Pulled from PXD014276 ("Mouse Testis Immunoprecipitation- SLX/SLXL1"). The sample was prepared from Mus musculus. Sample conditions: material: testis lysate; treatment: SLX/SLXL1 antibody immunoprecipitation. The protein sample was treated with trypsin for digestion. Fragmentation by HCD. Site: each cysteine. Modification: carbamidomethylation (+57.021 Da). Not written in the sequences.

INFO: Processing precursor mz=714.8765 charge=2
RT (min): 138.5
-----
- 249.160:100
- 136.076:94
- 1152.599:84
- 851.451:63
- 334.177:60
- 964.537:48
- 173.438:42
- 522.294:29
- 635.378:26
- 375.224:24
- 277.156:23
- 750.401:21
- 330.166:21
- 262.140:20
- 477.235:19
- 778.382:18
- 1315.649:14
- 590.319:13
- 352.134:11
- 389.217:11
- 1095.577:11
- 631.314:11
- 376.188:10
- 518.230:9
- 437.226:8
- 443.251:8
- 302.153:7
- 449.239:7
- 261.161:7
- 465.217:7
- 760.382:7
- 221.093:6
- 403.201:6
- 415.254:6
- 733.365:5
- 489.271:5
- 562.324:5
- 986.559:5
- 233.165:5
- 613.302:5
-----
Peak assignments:
ion	m/z
imm. Y	136.076
YG internal	221.093
LF-CO internal	233.165
a2	249.160
LF internal	261.161
y2	262.140
b2	277.156
GMI internal	302.153
ITD internal	330.166
b3	334.177
YGM internal	352.134
y3	375.224
DLF internal	376.188
GMIT internal	403.201
ITDL internal	443.251
b4	465.217
TDLF internal	477.235
DLFI internal	489.271
y4	522.294
y5	635.378
y6	750.401
y7	851.451
y8	964.537
y9	1095.577
y10	1152.599
Candidate: LYGMITDLFIDK
How sure: 0.99
Competing matches: none
Molecular formula: C67H105N13O19S | Error: +1.0 ppm | Intensity explained: 81% | Cleavages seen: 9 of 11 | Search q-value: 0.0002 | Protein match: BBSome complex member BBS7 (Bbs7, Q8K2G4) | Taxon: Mus musculus | Measured neutral mass: 1427.738 Da | Stretches of unproven order: L1-Y2, D11-K12